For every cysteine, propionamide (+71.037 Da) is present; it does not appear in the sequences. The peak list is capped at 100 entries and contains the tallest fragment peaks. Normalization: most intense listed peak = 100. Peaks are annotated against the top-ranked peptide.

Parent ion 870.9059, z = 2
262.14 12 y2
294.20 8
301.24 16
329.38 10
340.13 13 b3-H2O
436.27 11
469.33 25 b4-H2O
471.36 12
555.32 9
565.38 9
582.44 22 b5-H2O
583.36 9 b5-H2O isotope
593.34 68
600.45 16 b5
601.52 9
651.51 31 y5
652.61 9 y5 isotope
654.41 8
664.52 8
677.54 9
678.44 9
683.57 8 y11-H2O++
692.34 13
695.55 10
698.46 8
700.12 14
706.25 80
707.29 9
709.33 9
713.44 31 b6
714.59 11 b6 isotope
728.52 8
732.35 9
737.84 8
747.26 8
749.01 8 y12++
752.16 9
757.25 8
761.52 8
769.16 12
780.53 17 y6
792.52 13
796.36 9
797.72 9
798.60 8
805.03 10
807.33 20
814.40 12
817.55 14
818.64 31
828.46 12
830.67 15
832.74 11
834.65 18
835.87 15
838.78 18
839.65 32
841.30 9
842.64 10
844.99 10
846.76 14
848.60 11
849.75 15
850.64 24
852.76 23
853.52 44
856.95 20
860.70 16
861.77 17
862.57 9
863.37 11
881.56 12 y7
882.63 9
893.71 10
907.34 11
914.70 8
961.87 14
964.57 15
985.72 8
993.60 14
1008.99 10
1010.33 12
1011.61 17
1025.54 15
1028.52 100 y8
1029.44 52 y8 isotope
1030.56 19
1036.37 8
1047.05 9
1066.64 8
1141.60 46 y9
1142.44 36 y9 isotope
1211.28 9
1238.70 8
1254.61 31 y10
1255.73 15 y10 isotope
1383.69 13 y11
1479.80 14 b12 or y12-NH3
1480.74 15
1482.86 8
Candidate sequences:
1. EDLELIM[Oxidation]TEM[Oxidation]EISR - 99%
Modified residues: oxidation on M7 and oxidation on M10; Calculated mass: 1739.7958 Da; Bond coverage: 9 of 13; Source protein: Huntingtin-interacting protein K (HYPK, Q9NX55); Position in protein: 85-98

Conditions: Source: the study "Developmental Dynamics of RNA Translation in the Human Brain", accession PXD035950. organism=Homo sapiens. Size-selected gel bands cut and in-gel trypsin digested; peptides extracted with acetonitrile/formic acid; nano reverse-phase C18 LC (2.6 µm beads, 30 cm) gradient; LTQ Orbitrap Velos Pro data-dependent MS/MS, label-free. The sample: material: neurons. Enzyme: trypsin. Recorded with CID fragmentation (instrument: LTQ Orbitrap Velos). Fragment m/z values are accurate only to about 0.5.